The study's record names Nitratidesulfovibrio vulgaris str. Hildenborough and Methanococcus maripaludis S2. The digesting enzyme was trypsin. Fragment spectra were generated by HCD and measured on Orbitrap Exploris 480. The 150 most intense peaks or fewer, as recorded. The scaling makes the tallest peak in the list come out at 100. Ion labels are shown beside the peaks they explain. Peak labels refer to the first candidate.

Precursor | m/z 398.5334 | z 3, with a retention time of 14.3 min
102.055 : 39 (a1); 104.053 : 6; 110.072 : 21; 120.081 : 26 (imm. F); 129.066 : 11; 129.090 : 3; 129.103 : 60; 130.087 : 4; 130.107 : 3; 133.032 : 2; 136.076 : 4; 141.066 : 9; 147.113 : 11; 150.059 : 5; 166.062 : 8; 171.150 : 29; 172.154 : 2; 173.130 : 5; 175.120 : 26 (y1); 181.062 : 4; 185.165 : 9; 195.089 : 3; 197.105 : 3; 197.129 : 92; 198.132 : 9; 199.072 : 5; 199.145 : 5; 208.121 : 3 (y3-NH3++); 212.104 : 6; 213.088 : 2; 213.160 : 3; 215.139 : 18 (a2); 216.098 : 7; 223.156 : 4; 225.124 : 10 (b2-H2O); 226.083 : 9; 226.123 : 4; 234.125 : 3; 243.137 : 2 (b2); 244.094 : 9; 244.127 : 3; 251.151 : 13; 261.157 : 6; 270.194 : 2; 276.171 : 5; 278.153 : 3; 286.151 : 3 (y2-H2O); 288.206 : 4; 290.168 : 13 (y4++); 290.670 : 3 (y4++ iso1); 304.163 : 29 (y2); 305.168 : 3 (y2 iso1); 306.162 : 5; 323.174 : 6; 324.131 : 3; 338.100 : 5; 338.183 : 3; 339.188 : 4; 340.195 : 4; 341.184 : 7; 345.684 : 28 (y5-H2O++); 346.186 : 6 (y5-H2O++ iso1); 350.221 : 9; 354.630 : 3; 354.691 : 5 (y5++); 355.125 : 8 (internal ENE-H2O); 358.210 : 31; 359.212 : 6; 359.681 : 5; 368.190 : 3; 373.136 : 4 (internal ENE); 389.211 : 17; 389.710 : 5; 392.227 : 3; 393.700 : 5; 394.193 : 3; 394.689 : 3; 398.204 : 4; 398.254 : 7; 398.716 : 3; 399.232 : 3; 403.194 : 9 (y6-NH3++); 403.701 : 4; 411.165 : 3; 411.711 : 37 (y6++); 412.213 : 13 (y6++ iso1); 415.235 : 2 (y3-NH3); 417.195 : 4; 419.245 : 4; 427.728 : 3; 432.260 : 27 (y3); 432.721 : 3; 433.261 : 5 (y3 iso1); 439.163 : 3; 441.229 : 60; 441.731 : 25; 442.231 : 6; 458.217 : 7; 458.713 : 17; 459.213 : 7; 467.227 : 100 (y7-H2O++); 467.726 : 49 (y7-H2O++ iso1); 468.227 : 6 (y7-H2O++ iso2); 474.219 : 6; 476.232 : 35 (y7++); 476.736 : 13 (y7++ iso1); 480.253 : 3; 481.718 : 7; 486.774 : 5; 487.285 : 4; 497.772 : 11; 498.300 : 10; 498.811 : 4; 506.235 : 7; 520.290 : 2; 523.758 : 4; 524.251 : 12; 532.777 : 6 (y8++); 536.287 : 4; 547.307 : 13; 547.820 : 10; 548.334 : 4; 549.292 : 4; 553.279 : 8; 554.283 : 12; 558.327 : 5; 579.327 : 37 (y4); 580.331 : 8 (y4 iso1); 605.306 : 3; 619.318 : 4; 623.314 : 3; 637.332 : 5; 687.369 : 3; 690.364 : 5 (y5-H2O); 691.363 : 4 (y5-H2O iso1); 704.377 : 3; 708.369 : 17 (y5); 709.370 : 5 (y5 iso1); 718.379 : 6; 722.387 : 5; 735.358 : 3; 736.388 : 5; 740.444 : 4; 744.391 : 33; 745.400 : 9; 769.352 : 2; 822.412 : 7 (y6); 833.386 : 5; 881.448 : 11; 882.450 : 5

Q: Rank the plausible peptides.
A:
  ELENEFKER - near certain, 99%
Probably mixed in: VVIHGESLPNK (3+), giving 147.113 y1, 199.145 b2, 261.157 y2, 358.210 y3, 558.327 y5, 687.369 y6, 722.387 b7, 744.391 y7, 881.448 y8